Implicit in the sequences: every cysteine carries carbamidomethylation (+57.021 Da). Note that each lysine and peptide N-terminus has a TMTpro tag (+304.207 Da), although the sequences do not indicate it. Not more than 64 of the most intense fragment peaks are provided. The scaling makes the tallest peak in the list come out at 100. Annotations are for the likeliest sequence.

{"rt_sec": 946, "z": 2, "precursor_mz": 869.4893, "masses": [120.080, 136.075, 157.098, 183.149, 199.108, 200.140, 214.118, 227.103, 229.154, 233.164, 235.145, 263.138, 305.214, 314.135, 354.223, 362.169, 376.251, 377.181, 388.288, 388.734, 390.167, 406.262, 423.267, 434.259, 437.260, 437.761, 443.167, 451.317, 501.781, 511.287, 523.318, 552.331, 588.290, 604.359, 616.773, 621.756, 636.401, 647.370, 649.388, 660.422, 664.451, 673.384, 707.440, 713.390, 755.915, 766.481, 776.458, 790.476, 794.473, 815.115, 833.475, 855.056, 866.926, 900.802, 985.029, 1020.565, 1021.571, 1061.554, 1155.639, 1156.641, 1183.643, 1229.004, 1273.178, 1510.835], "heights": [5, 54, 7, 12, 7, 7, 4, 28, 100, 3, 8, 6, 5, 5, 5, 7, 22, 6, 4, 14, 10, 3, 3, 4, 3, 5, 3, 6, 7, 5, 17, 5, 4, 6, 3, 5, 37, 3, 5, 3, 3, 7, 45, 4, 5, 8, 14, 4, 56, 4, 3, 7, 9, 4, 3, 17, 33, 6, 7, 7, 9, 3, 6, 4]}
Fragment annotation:
imm(F)	120.080
imm(Y)	136.075
int. PE-CO	199.108
int. VN	214.118
int. PE	227.103
y2	229.154
int. YV-CO	235.145
int. YV	263.138
intact tag	305.214
int. SPE	314.135
b1	376.251
int. YVN	377.181
int. PEY	390.167
b2	523.318
b3	636.401
b4	707.440
a5	766.481
b5-H2O	776.458
b5	794.473
b7	1020.565
Sequences that fit:
1) AFLASPEYVNLPI [0.99]
Chemical formula: C77[13C]7H129N15[15N]2O22
Precursor mass error: -1.9 ppm
Backbone bonds with an ion: 7 of 12
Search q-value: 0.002
From protein: Glutathione S-transferase P (GSTP1, P09211)
Protein positions: 192-204
Organism: Homo sapiens
Cleavage: one end was not made by the enzyme
Stretches of unproven order: P6-E7, Y8-L11, P12-I13

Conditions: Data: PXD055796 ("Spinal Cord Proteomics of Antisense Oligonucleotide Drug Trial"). The sample under study is from Homo sapiens. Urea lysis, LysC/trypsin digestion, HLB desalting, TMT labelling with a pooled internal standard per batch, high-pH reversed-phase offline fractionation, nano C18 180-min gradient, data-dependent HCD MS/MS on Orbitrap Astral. Experimental condition: run type: fraction series; material: spinal cord tissue; extract: high-pH reversed-phase peptide fraction; fraction: 06. The enzyme used for digestion was trypsin. Acquisition: HCD on Orbitrap Astral.